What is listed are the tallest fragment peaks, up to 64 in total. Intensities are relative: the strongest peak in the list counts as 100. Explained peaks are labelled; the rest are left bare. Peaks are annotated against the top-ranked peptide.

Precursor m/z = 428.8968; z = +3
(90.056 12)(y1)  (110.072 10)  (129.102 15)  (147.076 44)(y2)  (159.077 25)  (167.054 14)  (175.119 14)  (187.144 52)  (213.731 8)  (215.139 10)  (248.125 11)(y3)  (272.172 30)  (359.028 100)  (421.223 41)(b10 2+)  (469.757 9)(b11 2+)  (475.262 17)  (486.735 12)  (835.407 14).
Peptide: RRGGSGAGAAPVTGA [very likely]
Modifications: none | Intensity explained: 27% | Backbone bonds with an ion: 5 of 14 | Stretches of unproven order: R1-A10

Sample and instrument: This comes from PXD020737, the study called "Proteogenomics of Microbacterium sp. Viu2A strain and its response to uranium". Derived from Microbacterium sp. Digestion: trypsin. What were the spectra measured on? Q Exactive HF.